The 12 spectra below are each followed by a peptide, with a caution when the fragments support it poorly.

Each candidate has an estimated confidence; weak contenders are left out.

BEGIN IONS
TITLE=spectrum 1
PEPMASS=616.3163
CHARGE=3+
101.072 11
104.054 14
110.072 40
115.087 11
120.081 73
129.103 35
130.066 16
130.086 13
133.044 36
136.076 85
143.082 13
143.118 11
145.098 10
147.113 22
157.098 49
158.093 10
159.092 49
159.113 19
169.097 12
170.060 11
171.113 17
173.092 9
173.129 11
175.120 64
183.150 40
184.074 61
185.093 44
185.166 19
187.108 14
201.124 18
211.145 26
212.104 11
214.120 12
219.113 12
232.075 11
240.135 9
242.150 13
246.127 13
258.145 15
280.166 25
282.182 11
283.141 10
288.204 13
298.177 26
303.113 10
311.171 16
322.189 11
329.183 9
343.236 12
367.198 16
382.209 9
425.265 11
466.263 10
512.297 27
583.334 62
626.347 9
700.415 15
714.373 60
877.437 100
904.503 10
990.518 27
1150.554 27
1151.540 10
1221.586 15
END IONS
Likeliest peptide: SPLSVAAAC(cam)IYMASHIR, probability 0.99
PTMs: carbamidomethylation on C9; Calculated mass: 1845.9230 Da; Error: +2.2 ppm; Residues the ladder does not order: S1-P2, S4-A7
Fragment matches:
m/z 877.437: y7
m/z 136.076: imm. Y
m/z 175.120: y1
m/z 583.334: y5
m/z 714.373: y6
m/z 157.098: a2
m/z 185.093: b2
m/z 183.150: int. PL-CO
m/z 110.072: imm. H
m/z 133.044: imm. C(cam)
m/z 990.518: y8
m/z 512.297: y4
m/z 1150.554: y9
m/z 211.145: int. PL
m/z 298.177: b3
m/z 280.166: b3-H2O
m/z 159.113: int. SV-CO
m/z 201.124: int. LS
m/z 171.113: int. VA
m/z 367.198: b4-H2O
m/z 258.145: int. SVA
m/z 1221.586: y10
m/z 187.108: int. SV
m/z 104.054: imm. M
m/z 242.150: int. VAA
m/z 288.204: y2
m/z 143.082: int. AA
m/z 214.120: int. AAA
m/z 169.097: int. SV-H2O
m/z 143.118: int. VA-CO
m/z 115.087: int. AA-CO
m/z 425.265: y3
m/z 173.129: int. LS-CO
m/z 232.075: int. AC(cam)
m/z 466.263: b5-H2O
m/z 158.093: y1-NH3
m/z 303.113: int. AAC(cam)
m/z 626.347: b7
m/z 240.135: int. SVA-H2O
m/z 329.183: int. SVAA

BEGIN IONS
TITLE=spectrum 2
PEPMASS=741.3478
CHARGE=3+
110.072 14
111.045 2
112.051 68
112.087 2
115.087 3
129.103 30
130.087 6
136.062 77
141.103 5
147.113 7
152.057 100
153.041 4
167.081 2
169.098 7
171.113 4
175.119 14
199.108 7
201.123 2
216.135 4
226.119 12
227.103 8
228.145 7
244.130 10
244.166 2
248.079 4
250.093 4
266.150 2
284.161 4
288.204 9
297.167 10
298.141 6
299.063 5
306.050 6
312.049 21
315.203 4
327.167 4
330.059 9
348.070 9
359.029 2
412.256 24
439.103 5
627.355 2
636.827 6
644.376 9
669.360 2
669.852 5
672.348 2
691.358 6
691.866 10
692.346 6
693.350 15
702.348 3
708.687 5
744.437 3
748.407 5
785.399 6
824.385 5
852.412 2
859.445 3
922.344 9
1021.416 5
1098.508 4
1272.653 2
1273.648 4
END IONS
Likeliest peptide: DKT(ph)VEPEAPTNTDSSRPAVK, probability 0.90
PTMs: phosphorylation on T3; Calculated mass: 2221.0264 Da; Error: -2.2 ppm; Residues the ladder does not order: D1-K2, T3-E5, P6-E7, P9-D13, S14-V19
Fragment matches:
m/z 129.103: y1-H2O
m/z 226.119: b2-H2O
m/z 244.130: b2
m/z 227.103: b2-NH3
m/z 147.113: y1
m/z 130.087: y1-NH3
m/z 785.399: y15++
m/z 636.827: y12++
m/z 708.687: precursor-H3PO4+++
m/z 216.135: a2
m/z 327.167: b3-H3PO4
m/z 744.437: y7
m/z 852.412: b8-H3PO4
m/z 672.348: y13++
m/z 112.087: imm. R-NH3
m/z 1272.653: y12

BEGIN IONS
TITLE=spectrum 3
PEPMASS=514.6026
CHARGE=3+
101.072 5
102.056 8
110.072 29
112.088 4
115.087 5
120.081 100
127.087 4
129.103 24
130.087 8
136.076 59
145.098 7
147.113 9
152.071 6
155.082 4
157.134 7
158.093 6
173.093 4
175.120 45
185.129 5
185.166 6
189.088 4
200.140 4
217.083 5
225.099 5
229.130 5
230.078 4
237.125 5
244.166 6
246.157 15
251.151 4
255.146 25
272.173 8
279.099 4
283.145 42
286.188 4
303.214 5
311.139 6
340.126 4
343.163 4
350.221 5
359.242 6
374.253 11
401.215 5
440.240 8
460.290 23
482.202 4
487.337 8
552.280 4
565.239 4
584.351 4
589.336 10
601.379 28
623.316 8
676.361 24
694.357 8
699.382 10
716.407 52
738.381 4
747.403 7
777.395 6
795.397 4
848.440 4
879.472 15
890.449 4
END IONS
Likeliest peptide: VIHSDAATASETLAR, probability 0.99
PTMs: none; Calculated mass: 1540.7845 Da; Error: +0.9 ppm; Residues the ladder does not order: V1-H3, S4-D5
Fragment matches:
m/z 175.120: y1
m/z 110.072: imm. H
m/z 676.361: y6
m/z 460.290: y4
m/z 246.157: y2
m/z 589.336: y5
m/z 623.316: b6
m/z 694.357: b7
m/z 102.056: imm. E
m/z 747.403: y7
m/z 158.093: y1-NH3
m/z 777.395: b8-H2O
m/z 185.166: a2
m/z 359.242: y3
m/z 229.130: y2-NH3
m/z 350.221: b3
m/z 340.126: int. HSD
m/z 112.088: imm. R-NH3
m/z 848.440: y8
m/z 552.280: b5
m/z 795.397: b8

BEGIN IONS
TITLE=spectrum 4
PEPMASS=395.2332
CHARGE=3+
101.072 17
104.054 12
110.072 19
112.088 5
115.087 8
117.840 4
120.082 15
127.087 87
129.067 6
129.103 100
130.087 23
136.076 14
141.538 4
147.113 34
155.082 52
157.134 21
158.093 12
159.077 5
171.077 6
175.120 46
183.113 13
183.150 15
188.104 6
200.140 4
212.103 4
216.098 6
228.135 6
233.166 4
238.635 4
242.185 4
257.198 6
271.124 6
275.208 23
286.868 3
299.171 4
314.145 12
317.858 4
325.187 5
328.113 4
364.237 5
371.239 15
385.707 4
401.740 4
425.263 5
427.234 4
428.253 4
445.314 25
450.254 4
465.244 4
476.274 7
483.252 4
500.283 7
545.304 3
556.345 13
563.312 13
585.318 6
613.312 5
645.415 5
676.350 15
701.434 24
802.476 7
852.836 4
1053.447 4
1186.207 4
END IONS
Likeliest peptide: GPLNTGAQGIKK, probability 0.99
PTMs: none; Calculated mass: 1182.6721 Da; Error: +4.8 ppm; Residues the ladder does not order: G1-P2, L3-N4, G6-Q8, G9-I10
Fragment matches:
m/z 129.103: y1-H2O
m/z 127.087: a2
m/z 155.082: b2
m/z 147.113: y1
m/z 445.314: y4
m/z 701.434: y7
m/z 275.208: y2
m/z 130.087: y1-NH3
m/z 101.072: imm. Q
m/z 556.345: y5-NH3
m/z 314.145: int. GAQG
m/z 802.476: y8
m/z 257.198: y2-H2O
m/z 325.187: int. PLN
m/z 450.254: y9-NH3++
m/z 401.740: y8++
m/z 299.171: int. QGI
m/z 483.252: b5
m/z 465.244: b5-H2O

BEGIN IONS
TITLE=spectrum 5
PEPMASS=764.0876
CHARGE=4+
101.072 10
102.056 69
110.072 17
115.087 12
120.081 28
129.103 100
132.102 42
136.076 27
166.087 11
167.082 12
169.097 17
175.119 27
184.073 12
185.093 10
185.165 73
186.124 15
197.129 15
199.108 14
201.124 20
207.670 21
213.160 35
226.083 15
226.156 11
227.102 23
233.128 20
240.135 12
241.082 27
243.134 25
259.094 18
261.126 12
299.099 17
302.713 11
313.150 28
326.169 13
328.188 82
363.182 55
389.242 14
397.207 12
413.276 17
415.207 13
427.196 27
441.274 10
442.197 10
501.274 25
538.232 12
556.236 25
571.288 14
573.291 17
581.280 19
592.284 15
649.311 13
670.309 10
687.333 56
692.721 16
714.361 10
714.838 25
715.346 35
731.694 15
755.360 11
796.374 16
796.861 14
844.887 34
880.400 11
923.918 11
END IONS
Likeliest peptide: GGSGRPS(ph)PPNGYSAPYMNGGGRPSPPDGMR, probability 0.80; GGSGRPSPPNGY(ph)SAPYMNGGGRPSPPDGMR, probability 0.05
Localization is not certain.
Fragment matches (top candidate):
m/z 363.182: y3
m/z 715.346: y14++ M+1
m/z 844.887: y16++
m/z 175.119: y1
m/z 136.076: imm. Y
m/z 714.838: y14++
m/z 581.280: b7-H3PO4
m/z 796.374: y15++
m/z 592.284: y12++
m/z 415.207: b5
m/z 649.311: y13++
m/z 184.073: b3-H2O
m/z 923.918: y18++
m/z 880.400: y17++

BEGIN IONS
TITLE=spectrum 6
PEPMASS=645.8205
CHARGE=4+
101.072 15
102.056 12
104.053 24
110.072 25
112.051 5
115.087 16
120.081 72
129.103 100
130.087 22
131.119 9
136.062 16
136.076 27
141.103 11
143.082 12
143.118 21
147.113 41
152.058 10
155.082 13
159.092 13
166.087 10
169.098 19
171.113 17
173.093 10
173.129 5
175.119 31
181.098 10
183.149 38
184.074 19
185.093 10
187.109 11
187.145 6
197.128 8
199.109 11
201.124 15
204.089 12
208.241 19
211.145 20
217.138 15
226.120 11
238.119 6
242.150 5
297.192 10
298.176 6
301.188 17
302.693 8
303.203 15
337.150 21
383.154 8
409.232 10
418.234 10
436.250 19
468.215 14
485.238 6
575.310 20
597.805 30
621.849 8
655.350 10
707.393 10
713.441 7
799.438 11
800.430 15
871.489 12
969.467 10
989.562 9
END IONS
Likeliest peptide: AATTAAAWDPISSSAPLPAKPS(ph)PHR, probability 0.90
PTMs: phosphorylation on S22; Calculated mass: 2579.2534 Da; Error: -0.2 ppm; Residues the ladder does not order: T3-L17, P18-K20, P21-S22, P23-H24
Fragment matches:
m/z 175.119: y1
m/z 110.072: imm. H
m/z 337.150: y5++
m/z 575.310: y5-H3PO4
m/z 436.250: y8-H3PO4++
m/z 115.087: a2
m/z 159.092: imm. W
m/z 143.082: b2
m/z 871.489: y8-H3PO4
m/z 226.120: b3-H2O
m/z 297.192: int. PAK
m/z 707.393: y14-H3PO4++
m/z 969.467: y8
m/z 409.232: y3
m/z 485.238: y8++
m/z 298.176: int. PIS

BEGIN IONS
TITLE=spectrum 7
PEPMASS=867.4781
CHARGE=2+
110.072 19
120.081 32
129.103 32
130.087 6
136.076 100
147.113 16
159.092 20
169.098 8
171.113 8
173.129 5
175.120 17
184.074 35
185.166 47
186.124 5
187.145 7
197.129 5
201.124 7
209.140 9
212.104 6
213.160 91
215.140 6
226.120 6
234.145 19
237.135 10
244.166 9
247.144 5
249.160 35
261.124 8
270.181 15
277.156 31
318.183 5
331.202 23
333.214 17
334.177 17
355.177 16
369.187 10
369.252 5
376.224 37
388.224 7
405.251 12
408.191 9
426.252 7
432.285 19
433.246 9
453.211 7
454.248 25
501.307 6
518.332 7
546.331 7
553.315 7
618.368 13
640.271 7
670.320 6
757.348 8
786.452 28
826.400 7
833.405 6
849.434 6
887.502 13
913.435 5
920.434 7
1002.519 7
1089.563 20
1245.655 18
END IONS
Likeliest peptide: VLYLGVSDTPAWVVSK, probability 0.99
PTMs: none; Calculated mass: 1732.9400 Da; Error: +1.0 ppm; Residues the ladder does not order: V1-L2, P10-A11
Fragment matches:
m/z 136.076: imm. Y
m/z 213.160: b2
m/z 185.166: a2
m/z 376.224: b3
m/z 249.160: int. LY-CO
m/z 129.103: y1-H2O
m/z 277.156: int. LY
m/z 786.452: y7
m/z 454.248: int. PAWV
m/z 1089.563: y10
m/z 159.092: imm. W
m/z 432.285: y4
m/z 234.145: y2
m/z 1245.655: y12
m/z 333.214: y3
m/z 334.177: int. YLG
m/z 355.177: int. PAW
m/z 147.113: y1
m/z 270.181: int. LGV
m/z 618.368: y5
m/z 887.502: y8
m/z 433.246: int. YLGV
m/z 171.113: int. LG
m/z 169.098: int. PA
m/z 553.315: int. PAWVV
m/z 518.332: a5
m/z 1002.519: y9
m/z 546.331: b5
m/z 130.087: y1-NH3

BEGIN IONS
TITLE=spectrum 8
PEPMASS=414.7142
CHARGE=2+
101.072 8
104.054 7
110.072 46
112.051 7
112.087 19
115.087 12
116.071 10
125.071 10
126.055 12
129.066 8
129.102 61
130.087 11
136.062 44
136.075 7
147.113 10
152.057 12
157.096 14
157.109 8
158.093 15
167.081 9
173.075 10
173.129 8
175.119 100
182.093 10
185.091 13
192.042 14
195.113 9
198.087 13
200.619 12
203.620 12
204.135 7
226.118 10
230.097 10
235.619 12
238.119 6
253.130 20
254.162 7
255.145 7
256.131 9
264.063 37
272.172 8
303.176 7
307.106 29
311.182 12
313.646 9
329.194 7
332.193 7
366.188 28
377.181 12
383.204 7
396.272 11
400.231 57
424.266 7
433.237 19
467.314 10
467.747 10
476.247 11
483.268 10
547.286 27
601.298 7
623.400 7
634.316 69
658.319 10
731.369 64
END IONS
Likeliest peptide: QPVEEAR, probability 0.30; PPSDVWK, probability 0.15
Another sequence also explains some of the peaks.
Fragment matches (top candidate):
m/z 175.119: y1
m/z 112.087: imm. R-NH3
m/z 158.093: y1-NH3
m/z 226.118: b2
m/z 101.072: a1
m/z 157.109: y1-H2O

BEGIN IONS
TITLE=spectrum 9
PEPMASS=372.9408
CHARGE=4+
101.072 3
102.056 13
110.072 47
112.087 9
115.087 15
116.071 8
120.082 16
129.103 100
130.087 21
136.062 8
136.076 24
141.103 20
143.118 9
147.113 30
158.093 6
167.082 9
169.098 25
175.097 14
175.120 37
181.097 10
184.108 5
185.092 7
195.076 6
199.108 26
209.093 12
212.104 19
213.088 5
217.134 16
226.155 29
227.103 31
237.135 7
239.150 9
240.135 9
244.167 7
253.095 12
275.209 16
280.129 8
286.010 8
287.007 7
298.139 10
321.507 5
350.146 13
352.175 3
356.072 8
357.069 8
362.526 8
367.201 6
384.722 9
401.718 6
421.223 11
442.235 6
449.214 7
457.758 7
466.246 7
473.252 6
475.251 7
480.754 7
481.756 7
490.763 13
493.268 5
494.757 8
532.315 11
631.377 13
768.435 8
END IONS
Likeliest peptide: APEPNPDHVEQKK, probability 0.99
PTMs: none; Calculated mass: 1487.7369 Da; Error: -1.9 ppm; Residues the ladder does not order: A1-P2, P4-N5, E10-Q11
Fragment matches:
m/z 129.103: y1-H2O
m/z 110.072: imm. H
m/z 147.113: y1
m/z 169.098: b2
m/z 130.087: y1-NH3
m/z 141.103: a2
m/z 275.209: y2
m/z 102.056: imm. E
m/z 350.146: int. PDH
m/z 631.377: y5
m/z 490.763: y8++
m/z 532.315: y4
m/z 298.139: b3
m/z 384.722: y6++
m/z 768.435: y6
m/z 280.129: b3-H2O
m/z 481.756: y8-H2O++
m/z 449.214: int. PDHV
m/z 442.235: y7++
m/z 101.072: imm. Q

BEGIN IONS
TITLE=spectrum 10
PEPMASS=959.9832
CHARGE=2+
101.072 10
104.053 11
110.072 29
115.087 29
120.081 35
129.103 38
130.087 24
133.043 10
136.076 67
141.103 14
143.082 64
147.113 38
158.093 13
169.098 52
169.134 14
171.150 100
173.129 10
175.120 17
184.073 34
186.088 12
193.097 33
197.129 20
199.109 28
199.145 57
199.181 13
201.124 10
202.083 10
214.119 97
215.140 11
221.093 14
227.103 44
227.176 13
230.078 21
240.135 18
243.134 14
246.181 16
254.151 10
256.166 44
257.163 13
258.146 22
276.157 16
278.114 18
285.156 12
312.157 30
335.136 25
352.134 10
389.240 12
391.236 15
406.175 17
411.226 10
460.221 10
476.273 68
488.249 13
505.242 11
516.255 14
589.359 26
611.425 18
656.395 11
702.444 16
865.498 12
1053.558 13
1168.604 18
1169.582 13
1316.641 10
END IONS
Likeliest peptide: VVGYNAFDGMYLISLEK, probability 0.99
PTMs: none; Calculated mass: 1917.9546 Da; Error: -1.5 ppm; Residues the ladder does not order: Y4-F7, G9-M10
Fragment matches:
m/z 171.150: a2
m/z 476.273: y4
m/z 136.076: imm. Y
m/z 199.145: b2
m/z 256.166: b3
m/z 147.113: y1
m/z 129.103: y1-H2O
m/z 120.081: imm. F
m/z 589.359: y5
m/z 335.136: int. GYN
m/z 130.087: y1-NH3
m/z 258.146: y2-H2O
m/z 1168.604: y10
m/z 406.175: int. GYNA
m/z 276.157: y2
m/z 702.444: y6
m/z 516.255: b5-NH3
m/z 1053.558: y9
m/z 865.498: y7
m/z 389.240: y3
m/z 104.053: imm. M
m/z 352.134: int. GMY

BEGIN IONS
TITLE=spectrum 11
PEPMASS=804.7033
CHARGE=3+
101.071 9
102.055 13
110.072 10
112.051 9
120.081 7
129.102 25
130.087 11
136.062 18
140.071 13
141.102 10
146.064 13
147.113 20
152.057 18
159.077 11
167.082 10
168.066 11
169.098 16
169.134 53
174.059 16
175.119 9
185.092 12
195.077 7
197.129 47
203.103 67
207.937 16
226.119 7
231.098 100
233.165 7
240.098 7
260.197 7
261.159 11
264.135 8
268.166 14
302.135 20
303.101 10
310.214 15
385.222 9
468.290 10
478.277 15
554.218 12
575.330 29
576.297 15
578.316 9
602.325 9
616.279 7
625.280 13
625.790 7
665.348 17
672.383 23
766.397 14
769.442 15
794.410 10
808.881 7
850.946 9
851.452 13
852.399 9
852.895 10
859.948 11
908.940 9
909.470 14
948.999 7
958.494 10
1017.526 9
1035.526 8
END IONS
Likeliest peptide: TEAPVLSASQS(ph)KSS(ph)LTSGSSSIK, probability 0.30; TEAPVLSASQS(ph)KS(ph)SLTSGSSSIK, probability 0.20; TEAPVLSAS(ph)QSKSS(ph)LTSGSSSIK, probability 0.15; TEAPVLSAS(ph)QSKS(ph)SLTSGSSSIK, probability 0.15
Localization is not certain.
Fragment matches (top candidate):
m/z 231.098: b2
m/z 203.103: a2
m/z 129.102: y1-H2O
m/z 302.135: b3
m/z 147.113: y1
m/z 665.348: y7
m/z 310.214: int. PVL
m/z 268.166: int. APV
m/z 766.397: y8
m/z 102.055: imm. E
m/z 130.087: y1-NH3
m/z 852.895: y17-H3PO4++ M+1
m/z 101.071: imm. Q
m/z 908.940: y18-H3PO4++
m/z 578.316: y6
m/z 852.399: y17-H3PO4++
m/z 1035.526: y11-H3PO4
m/z 260.197: y2
m/z 808.881: y16-H3PO4++

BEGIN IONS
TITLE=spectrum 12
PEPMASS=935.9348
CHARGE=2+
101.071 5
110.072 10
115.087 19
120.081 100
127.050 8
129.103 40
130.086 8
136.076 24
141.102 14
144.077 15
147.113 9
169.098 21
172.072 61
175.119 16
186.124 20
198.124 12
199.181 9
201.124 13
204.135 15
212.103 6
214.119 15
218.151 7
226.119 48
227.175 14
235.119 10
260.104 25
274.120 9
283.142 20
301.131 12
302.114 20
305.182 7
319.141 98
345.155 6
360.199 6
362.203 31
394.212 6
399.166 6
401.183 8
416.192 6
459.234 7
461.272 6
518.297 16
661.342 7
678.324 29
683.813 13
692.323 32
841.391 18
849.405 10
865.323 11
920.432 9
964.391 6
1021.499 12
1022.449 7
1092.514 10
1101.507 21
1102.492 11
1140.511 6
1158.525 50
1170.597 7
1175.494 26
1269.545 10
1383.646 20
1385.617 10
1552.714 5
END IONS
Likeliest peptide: NGFPAPQGPYYC(cam)GVGTGK via the M+1 peak, probability 0.90
PTMs: carbamidomethylation on C12; Calculated mass: 1868.8516 Da; Residues the ladder does not order: N1-G2, P6-Q7, P9-Y10
Fragment matches:
m/z 120.081: imm. F
m/z 319.141: b3
m/z 172.072: b2
m/z 1158.525: y11
m/z 226.119: int. PQ
m/z 129.103: y1-H2O
m/z 692.323: y13++
m/z 362.203: y4
m/z 678.324: y7
m/z 136.076: imm. Y
m/z 169.098: int. PA
m/z 1101.507: y10
m/z 302.114: b3-NH3
m/z 283.142: int. PQG
m/z 186.124: y2-H2O
m/z 1383.646: y13
m/z 841.391: y8
m/z 518.297: y6
m/z 144.077: a2
m/z 204.135: y2
m/z 214.119: int. GVG
m/z 141.102: int. PA-CO
m/z 683.813: y13-NH3++
m/z 198.124: int. PQ-CO
m/z 301.131: b3-H2O
m/z 1269.545: y12-NH3
m/z 147.113: y1
m/z 130.086: y1-NH3
m/z 305.182: y3
m/z 416.192: b4
m/z 1140.511: y11-H2O
m/z 394.212: int. PAPQ
m/z 399.166: b4-NH3
m/z 461.272: y5
m/z 101.071: imm. Q

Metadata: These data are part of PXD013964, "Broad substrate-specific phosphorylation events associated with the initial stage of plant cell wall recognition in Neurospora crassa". The sample analysed here came from Neurospora crassa. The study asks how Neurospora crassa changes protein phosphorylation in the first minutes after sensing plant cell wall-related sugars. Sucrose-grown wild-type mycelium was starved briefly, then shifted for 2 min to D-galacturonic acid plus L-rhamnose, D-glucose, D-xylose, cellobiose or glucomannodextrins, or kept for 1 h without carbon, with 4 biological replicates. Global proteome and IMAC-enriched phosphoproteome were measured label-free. Digestion of the proteins employed trypsin. The measurements were made on Q Exactive.